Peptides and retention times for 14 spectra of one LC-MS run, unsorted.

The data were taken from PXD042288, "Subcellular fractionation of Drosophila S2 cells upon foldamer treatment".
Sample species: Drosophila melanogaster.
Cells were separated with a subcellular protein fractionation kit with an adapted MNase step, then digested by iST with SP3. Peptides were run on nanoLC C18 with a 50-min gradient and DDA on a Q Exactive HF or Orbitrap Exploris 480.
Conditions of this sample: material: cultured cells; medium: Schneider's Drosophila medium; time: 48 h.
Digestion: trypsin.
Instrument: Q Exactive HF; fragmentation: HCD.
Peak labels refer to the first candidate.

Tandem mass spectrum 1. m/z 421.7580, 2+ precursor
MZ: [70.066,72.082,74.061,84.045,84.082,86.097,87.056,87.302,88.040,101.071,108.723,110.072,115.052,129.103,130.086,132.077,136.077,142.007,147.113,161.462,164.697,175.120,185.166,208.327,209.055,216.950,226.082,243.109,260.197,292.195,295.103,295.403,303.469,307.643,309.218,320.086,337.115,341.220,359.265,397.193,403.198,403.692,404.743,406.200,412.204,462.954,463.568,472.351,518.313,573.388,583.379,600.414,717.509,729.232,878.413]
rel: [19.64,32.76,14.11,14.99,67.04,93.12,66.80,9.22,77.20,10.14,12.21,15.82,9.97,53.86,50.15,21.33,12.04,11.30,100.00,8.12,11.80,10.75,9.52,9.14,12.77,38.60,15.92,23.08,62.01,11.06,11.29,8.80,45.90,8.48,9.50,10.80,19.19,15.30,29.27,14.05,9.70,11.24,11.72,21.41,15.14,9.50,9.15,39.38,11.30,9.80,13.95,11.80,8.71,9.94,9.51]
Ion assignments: 72.082 is imm V, 84.045 is imm Q-NH3, 84.082 is imm K-NH3, 86.097 is imm L/I, 87.056 is a(1), 101.071 is imm Q, 129.103 is y(1)-H2O, 130.086 is y(1)-NH3, 147.113 is y(1), 226.082 is b(2)-NH3, 243.109 is b(2), 260.197 is y(2), 292.195 is y(5)-NH3 2+, 341.220 is int. QLV, 359.265 is y(3), 472.351 is y(4), 583.379 is y(5)-NH3, 600.414 is y(5)
Leading candidate: NQQLVIK
Probability: 99%
Eluted at 29.8 min

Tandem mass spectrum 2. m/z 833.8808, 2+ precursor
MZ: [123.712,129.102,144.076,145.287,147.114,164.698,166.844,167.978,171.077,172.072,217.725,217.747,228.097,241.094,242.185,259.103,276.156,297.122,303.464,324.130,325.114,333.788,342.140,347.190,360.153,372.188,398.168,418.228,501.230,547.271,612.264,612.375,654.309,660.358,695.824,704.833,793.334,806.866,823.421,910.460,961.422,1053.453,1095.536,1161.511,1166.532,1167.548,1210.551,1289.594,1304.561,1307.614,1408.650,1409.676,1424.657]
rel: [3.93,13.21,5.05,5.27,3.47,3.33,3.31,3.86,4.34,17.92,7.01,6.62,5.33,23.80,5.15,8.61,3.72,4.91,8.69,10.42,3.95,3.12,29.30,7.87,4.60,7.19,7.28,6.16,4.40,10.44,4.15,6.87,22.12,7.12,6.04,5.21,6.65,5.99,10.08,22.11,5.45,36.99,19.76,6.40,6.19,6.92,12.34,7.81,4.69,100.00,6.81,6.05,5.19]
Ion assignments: 129.102 is y(1)-H2O, 144.076 is a(2), 147.114 is y(1), 172.072 is b(2), 241.094 is b(3)-H2O, 259.103 is b(3), 276.156 is y(2), 342.140 is b(4)-H2O, 347.190 is y(3), 360.153 is b(4), 398.168 is int. PDGQ, 418.228 is y(4), 547.271 is y(5), 654.309 is y(12) 2+, 660.358 is y(6), 695.824 is y(13)-H2O 2+, 704.833 is y(13) 2+, 823.421 is y(7), 910.460 is y(8), 1095.536 is y(10), 1210.551 is y(11), 1289.594 is y(12)-H2O, 1307.614 is y(12), 1408.650 is y(13)
Leading candidate: NGSTPDGQSYLEAAEK
Probability: 99%
Eluted at 39.6 min

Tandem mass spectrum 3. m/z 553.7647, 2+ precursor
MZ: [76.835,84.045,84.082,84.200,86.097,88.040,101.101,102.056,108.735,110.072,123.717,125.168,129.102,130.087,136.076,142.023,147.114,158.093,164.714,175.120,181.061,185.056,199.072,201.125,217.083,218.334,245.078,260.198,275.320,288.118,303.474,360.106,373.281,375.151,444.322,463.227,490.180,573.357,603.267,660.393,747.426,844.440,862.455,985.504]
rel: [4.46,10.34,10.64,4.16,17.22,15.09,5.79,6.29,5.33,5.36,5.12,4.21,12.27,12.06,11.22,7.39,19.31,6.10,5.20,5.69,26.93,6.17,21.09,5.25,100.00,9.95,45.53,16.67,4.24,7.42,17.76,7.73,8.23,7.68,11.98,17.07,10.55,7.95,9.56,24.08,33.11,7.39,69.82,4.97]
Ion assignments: 84.045 is imm E-H2O, 84.082 is imm K-NH3, 86.097 is imm L/I, 88.040 is a(1), 102.056 is imm E, 129.102 is y(1)-H2O, 130.087 is y(1)-NH3, 147.114 is y(1), 217.083 is a(2), 245.078 is b(2), 260.198 is y(2), 288.118 is int. SEA, 360.106 is b(3), 373.281 is y(3), 375.151 is int. SSEA, 444.322 is y(4), 573.357 is y(5), 660.393 is y(6), 747.426 is y(7), 844.440 is y(8)-H2O, 862.455 is y(8)
Leading candidate: DEDSSEALLK
Probability: 99%
Eluted at 36.0 min

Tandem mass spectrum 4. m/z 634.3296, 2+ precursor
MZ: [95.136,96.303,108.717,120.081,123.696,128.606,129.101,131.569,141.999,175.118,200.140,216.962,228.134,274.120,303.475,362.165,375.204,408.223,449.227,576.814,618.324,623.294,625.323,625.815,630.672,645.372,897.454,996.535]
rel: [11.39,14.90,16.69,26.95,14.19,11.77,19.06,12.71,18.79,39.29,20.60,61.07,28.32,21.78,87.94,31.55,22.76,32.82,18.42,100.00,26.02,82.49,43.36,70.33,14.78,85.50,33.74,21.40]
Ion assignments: 175.118 is y(1), 200.140 is int. LN-CO, 228.134 is int. LN, 449.227 is y(8) 2+, 576.814 is y(10) 2+, 623.294 is b(5), 625.323 is parent-H2O 2+, 625.815 is parent-NH3 2+, 645.372 is y(6), 897.454 is y(8), 996.535 is y(9)
Leading candidate: DRVHDALNATR
Probability: 99%
Eluted at 29.3 min

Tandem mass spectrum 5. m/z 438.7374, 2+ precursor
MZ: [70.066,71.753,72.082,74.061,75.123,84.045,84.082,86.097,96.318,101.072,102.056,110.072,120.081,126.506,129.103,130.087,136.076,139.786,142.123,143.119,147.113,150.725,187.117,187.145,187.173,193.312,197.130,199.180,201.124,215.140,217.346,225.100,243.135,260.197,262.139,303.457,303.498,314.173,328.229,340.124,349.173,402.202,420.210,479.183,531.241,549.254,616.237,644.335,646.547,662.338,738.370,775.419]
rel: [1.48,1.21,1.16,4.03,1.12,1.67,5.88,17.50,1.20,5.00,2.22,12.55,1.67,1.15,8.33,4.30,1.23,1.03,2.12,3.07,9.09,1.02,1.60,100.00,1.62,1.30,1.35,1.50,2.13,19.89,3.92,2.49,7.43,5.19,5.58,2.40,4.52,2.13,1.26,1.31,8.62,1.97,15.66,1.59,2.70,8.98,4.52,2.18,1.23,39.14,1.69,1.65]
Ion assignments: 74.061 is a(1), 84.045 is imm E-H2O, 84.082 is imm K-NH3, 86.097 is imm L/I, 102.056 is imm E, 129.103 is y(1)-H2O, 130.087 is y(1)-NH3, 147.113 is y(1), 187.145 is a(2), 197.130 is b(2)-H2O, 215.140 is b(2), 243.135 is int. LE, 262.139 is y(2), 314.173 is int. LEA, 349.173 is y(3), 402.202 is y(4)-H2O, 420.210 is y(4), 531.241 is y(5)-H2O, 549.254 is y(5), 662.338 is y(6), 775.419 is y(7)
Leading candidate: TILEASDK
Probability: 99%
Eluted at 28.7 min

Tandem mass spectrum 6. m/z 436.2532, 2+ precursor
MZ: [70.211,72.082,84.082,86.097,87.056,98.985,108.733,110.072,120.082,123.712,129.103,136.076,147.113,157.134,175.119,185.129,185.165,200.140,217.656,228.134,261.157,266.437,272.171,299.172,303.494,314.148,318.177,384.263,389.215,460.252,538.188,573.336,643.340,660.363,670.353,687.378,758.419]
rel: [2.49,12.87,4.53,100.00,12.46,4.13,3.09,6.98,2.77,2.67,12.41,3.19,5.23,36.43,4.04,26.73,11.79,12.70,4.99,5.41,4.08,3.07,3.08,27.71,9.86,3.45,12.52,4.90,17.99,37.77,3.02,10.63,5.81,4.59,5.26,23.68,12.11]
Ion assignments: 84.082 is imm K-NH3, 86.097 is imm L/I, 87.056 is imm N, 129.103 is y(1)-H2O, 147.113 is y(1), 157.134 is a(2), 185.129 is b(2), 200.140 is int. NI-CO, 228.134 is int. NI, 261.157 is y(2), 299.172 is b(3), 314.148 is int. AAGN, 318.177 is y(3), 389.215 is y(4), 460.252 is y(5), 573.336 is y(6), 670.353 is y(7)-NH3, 687.378 is y(7), 758.419 is y(8)
Leading candidate: LANIAAGNK
Probability: 99%
Eluted at 26.9 min

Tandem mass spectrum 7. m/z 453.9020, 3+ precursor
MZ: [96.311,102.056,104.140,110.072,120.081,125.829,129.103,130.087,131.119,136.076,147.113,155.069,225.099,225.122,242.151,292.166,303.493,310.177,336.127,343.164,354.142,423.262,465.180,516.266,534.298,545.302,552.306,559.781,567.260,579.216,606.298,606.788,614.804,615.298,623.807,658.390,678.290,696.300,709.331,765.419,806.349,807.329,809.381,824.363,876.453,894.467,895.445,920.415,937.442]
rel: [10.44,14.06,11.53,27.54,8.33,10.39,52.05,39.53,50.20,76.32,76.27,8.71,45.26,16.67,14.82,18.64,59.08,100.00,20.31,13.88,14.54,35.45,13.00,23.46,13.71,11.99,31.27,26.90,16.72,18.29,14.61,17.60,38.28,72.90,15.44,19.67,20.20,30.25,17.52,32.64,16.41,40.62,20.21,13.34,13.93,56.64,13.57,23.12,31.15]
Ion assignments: 102.056 is imm E, 110.072 is imm H, 129.103 is y(1)-H2O, 130.087 is y(1)-NH3, 136.076 is imm Y, 147.113 is y(1), 225.099 is int. SH, 225.122 is b(2)-NH3, 242.151 is b(2), 292.166 is y(2)-H2O, 310.177 is y(2), 343.164 is int. ENV, 354.142 is int. SHE, 423.262 is y(3), 516.266 is y(8) 2+, 534.298 is y(4)-H2O, 552.306 is y(4), 559.781 is y(9) 2+, 614.804 is y(10)-H2O 2+, 615.298 is y(10)-NH3 2+, 623.807 is y(10) 2+, 709.331 is b(6), 765.419 is y(6), 876.453 is y(7)-H2O, 894.467 is y(7), 920.415 is b(8)-NH3, 937.442 is b(8)
Leading candidate: LQSHENVEIYK
Probability: 99%
Eluted at 30.4 min

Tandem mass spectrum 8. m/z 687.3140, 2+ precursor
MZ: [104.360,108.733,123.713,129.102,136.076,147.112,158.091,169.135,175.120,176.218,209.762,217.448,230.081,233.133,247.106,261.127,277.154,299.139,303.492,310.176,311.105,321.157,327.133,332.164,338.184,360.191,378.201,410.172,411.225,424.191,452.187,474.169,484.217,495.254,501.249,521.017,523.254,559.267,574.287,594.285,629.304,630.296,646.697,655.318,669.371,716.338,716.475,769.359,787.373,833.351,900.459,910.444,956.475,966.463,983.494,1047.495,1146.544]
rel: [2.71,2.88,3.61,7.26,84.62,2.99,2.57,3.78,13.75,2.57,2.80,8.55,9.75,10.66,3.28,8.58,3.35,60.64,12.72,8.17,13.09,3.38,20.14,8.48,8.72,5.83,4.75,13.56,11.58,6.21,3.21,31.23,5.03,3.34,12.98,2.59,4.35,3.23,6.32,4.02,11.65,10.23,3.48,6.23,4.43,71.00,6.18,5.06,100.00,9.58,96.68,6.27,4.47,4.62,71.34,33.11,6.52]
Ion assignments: 136.076 is imm Y, 158.091 is y(1)-NH3, 175.120 is y(1), 233.133 is int. M[+15.9949]L-CO, 261.127 is int. M[+15.9949]L, 299.139 is a(2), 311.105 is int. YM[+15.9949], 321.157 is y(2)-NH3, 327.133 is b(2), 332.164 is int. M[+15.9949]LA, 338.184 is y(2), 410.172 is b(3)-CH4SO, 424.191 is int. YM[+15.9949]L, 474.169 is b(3), 484.217 is y(3)-NH3, 501.249 is y(3), 523.254 is b(4)-CH4SO, 629.304 is y(4), 655.318 is parent-CH4SO 2+, 716.338 is y(5), 769.359 is y(6)-H2O, 787.373 is y(6), 900.459 is y(7), 983.494 is y(8)-CH4SO, 1047.495 is y(8)
Leading candidate: YYM[+15.9949]LASQYYR
Probability: 99%
Eluted at 42.5 min

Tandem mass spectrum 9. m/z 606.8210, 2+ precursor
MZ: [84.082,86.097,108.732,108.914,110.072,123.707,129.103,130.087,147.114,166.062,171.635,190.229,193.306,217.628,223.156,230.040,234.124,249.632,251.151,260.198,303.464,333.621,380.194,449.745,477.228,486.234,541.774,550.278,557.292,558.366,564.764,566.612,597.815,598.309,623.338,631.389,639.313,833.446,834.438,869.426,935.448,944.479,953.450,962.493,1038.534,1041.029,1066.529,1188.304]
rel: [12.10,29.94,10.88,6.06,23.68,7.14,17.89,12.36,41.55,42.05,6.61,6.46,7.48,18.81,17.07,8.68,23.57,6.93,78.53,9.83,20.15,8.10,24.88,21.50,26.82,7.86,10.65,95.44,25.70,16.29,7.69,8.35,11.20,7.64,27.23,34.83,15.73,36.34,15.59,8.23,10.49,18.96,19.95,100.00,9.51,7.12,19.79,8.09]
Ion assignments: 84.082 is imm K-NH3, 86.097 is imm L/I, 110.072 is imm H, 129.103 is y(1)-H2O, 130.087 is y(1)-NH3, 147.114 is y(1), 223.156 is a(2), 251.151 is b(2), 260.198 is y(2), 380.194 is b(3), 477.228 is b(8) 2+, 541.774 is y(9)-NH3 2+, 550.278 is y(9) 2+, 597.815 is parent-H2O 2+, 598.309 is parent-NH3 2+, 631.389 is y(5), 833.446 is y(7), 935.448 is b(8)-H2O, 944.479 is y(8)-H2O, 953.450 is b(8), 962.493 is y(8), 1038.534 is a(9), 1066.529 is b(9)
Leading candidate: IHESDRNTIK
Probability: 99%
Eluted at 21.1 min

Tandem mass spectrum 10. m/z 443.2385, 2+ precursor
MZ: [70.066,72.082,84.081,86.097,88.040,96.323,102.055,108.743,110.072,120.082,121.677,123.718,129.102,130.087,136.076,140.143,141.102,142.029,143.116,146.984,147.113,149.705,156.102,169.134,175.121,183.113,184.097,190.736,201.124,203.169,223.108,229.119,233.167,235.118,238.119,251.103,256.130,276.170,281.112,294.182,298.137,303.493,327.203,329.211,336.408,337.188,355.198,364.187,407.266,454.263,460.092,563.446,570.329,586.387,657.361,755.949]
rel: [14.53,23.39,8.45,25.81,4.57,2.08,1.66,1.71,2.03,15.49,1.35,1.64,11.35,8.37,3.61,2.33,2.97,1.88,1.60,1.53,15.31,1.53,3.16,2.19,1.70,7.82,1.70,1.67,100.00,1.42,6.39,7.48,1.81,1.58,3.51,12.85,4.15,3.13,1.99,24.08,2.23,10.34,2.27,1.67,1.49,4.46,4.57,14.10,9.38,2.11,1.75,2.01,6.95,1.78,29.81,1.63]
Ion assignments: 84.081 is imm K-NH3, 86.097 is imm L/I, 88.040 is a(1), 120.082 is imm F, 129.102 is y(1)-H2O, 130.087 is y(1)-NH3, 136.076 is imm Y, 147.113 is y(1), 201.124 is a(2), 223.108 is int. SY-CO, 229.119 is b(2), 251.103 is int. SY, 276.170 is y(2)-H2O, 294.182 is y(2), 298.137 is b(3)-H2O, 364.187 is int. LSY, 407.266 is y(3), 570.329 is y(4), 657.361 is y(5)
Leading candidate: DLSYLFK
Probability: 99%
Eluted at 55.0 min

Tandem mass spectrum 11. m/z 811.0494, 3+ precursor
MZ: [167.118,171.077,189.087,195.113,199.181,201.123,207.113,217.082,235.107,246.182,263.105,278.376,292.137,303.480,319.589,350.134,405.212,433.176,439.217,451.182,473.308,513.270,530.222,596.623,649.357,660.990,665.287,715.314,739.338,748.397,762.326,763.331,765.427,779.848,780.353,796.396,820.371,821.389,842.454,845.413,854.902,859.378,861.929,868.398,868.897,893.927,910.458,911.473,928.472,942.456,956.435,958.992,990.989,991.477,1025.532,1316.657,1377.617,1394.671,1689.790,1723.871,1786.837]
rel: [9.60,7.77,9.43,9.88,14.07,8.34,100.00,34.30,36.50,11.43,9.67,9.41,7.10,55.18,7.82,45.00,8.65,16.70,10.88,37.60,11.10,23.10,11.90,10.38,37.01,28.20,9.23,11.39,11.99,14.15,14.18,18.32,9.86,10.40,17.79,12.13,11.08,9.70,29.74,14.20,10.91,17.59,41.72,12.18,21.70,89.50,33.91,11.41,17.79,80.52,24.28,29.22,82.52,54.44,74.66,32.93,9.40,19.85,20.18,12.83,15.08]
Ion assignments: 167.118 is int. PP-CO, 189.087 is int. DT-CO, 195.113 is int. PP, 207.113 is a(2), 217.082 is int. DT, 235.107 is b(2), 246.182 is y(2), 263.105 is int. FD, 350.134 is b(3), 433.176 is b(4)-H2O, 451.182 is b(4), 473.308 is y(4), 513.270 is y(8) 2+, 530.222 is b(5)-H2O, 715.314 is int. PGHPYY, 748.397 is y(6)-NH3, 765.427 is y(6), 780.353 is int. PYYENI, 821.389 is b(8)-H2O, 845.413 is y(14) 2+, 861.929 is y(15)-CH4SO 2+, 893.927 is y(15) 2+, 910.458 is y(7)-H2O, 928.472 is y(7), 942.456 is y(16) 2+, 990.989 is y(17) 2+, 1025.532 is y(8), 1316.657 is y(11), 1689.790 is y(14), 1786.837 is y(15)
Leading candidate: SFDTPPPPM[+15.9949]EPGHPYYENIVK
Probability: 99%
Eluted at 46.6 min

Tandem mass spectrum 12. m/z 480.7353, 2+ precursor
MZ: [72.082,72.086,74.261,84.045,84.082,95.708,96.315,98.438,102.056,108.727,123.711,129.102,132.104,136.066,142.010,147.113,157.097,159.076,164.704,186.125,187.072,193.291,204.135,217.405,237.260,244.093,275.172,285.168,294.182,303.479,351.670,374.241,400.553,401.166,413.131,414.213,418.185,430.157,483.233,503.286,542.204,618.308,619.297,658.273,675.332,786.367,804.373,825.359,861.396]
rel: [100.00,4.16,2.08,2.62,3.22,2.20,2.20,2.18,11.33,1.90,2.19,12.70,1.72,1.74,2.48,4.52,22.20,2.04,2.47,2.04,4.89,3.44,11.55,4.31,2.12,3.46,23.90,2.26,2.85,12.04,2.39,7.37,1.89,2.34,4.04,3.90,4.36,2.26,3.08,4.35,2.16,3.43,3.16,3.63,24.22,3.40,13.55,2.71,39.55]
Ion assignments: 72.082 is imm V, 84.045 is imm E-H2O, 84.082 is imm K-NH3, 102.056 is imm E, 129.102 is a(2), 147.113 is y(1), 157.097 is b(2), 159.076 is int. GE-CO, 186.125 is y(2)-H2O, 187.072 is int. GE, 204.135 is y(2), 244.093 is int. GEG, 275.172 is y(3), 374.241 is y(4), 401.166 is int. GDEV, 503.286 is y(5), 618.308 is y(6), 675.332 is y(7), 786.367 is y(8)-H2O, 804.373 is y(8), 861.396 is y(9)
Leading candidate: VGEGDEVAGK
Probability: 99%
Eluted at 23.8 min

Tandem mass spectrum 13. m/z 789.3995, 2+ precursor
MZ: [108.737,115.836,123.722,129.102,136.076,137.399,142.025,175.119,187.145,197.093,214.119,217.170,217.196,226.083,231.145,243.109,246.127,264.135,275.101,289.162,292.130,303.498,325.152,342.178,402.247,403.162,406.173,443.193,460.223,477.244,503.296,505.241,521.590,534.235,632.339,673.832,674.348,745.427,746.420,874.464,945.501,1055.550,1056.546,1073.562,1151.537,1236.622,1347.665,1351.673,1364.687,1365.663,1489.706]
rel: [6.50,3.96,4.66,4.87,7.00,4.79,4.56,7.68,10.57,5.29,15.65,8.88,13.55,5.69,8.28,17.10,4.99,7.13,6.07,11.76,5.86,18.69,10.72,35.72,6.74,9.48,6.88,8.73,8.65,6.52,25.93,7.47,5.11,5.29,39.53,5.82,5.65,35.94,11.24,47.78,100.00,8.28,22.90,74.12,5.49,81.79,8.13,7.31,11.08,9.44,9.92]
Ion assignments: 136.076 is imm Y, 175.119 is y(1), 197.093 is b(2)-NH3, 214.119 is b(2), 243.109 is int. NQ, 264.135 is int. QY-CO, 289.162 is y(2), 292.130 is int. QY, 325.152 is b(3)-NH3, 342.178 is b(3), 402.247 is y(3), 406.173 is int. NQY, 477.244 is a(4), 503.296 is y(4), 505.241 is b(4), 534.235 is int. NQYQ, 632.339 is y(5), 745.427 is y(6), 874.464 is y(7), 945.501 is y(8), 1055.550 is y(9)-H2O, 1056.546 is y(9)-NH3, 1073.562 is y(9), 1236.622 is y(10), 1347.665 is y(11)-NH3, 1364.687 is y(11)
Leading candidate: VNQYQAEIETLNR
Probability: 99%
Eluted at 44.2 min

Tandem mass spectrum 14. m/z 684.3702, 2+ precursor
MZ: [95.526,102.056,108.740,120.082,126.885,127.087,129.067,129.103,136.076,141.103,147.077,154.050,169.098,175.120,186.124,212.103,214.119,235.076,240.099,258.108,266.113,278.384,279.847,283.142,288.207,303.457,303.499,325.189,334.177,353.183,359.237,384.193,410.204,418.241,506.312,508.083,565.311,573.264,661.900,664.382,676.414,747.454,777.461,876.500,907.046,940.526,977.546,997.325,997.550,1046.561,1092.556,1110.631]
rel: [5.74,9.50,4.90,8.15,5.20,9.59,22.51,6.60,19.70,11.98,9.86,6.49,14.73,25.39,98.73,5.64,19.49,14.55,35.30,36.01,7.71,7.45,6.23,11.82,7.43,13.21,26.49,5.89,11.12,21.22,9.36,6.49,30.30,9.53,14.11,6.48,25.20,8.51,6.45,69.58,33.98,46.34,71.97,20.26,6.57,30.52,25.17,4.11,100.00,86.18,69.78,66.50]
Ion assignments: 102.056 is a(1), 120.082 is imm F, 136.076 is imm Y, 175.120 is y(1), 240.099 is b(2)-H2O, 258.108 is b(2), 334.177 is int. LGY, 353.183 is b(3)-H2O, 410.204 is b(4)-H2O, 418.241 is y(4), 565.311 is y(5), 573.264 is b(5)-H2O, 664.382 is y(6), 777.461 is y(7), 940.526 is y(8), 997.550 is y(9), 1110.631 is y(10)
Leading candidate: EQLGYIVFSGVR
Probability: 99%
Eluted at 56.1 min